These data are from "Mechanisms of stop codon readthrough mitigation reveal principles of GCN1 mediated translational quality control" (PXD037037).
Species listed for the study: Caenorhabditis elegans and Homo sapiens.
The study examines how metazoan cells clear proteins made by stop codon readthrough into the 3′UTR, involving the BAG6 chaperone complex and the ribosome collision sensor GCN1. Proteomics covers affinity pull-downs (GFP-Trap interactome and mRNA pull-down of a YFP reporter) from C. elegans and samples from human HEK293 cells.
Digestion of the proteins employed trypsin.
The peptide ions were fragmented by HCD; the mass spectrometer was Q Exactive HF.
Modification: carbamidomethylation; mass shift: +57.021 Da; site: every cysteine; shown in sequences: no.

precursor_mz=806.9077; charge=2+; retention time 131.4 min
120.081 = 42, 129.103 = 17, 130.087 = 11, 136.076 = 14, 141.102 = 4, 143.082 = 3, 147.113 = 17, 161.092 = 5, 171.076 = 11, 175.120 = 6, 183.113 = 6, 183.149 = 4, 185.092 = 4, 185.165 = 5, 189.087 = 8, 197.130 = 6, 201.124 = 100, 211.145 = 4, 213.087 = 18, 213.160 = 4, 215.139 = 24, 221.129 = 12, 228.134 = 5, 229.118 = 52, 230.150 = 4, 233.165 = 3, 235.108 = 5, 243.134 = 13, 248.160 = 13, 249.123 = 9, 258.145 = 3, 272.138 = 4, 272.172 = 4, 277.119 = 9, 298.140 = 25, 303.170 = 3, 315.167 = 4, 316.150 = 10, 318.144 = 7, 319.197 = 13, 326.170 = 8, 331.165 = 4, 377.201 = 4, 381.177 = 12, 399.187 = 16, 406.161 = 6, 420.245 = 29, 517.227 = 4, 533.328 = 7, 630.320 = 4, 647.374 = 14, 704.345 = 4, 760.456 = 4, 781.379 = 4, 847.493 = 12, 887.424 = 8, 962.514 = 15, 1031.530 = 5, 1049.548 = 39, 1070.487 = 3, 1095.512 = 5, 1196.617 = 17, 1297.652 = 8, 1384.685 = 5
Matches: {"DLSTFSDSLNITATK": "confident"}
Modified residues: none | Chemical formula: C69H113N17O27 | Monoisotopic mass: 1611.7992 Da | Cleavages seen: 13 of 14 | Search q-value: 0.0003 | Protein match: Proliferating cell nuclear antigen (pcn-1, O02115) | Residues: 151-165 | Protein's organism: Caenorhabditis elegans | Neutral mass: 1611.801 Da | Order taken from the database: D1-L2
Annotated peaks: imm F 120.081; y1-H2O 129.103; y1-NH3 130.087; y1 147.113; int. ST-CO 161.092; int. ST-H2O 171.076; int. ST 189.087; int. IT-H2O 197.130; a2 201.124; int. IT 215.139; int. TF-CO 221.129; int. LN 228.134; b2 229.118; y2-H2O 230.150; int. FS 235.108; y2 248.160; int. TF 249.123; b3-H2O 298.140; int. SLN 315.167; b3 316.150; y3 319.197; b4-H2O 399.187; y4 420.245; y5 533.328; y6 647.374; y7 760.456; y8 847.493; y9 962.514; y10-H2O 1031.530; y10 1049.548; y11 1196.617; y12 1297.652; y13 1384.685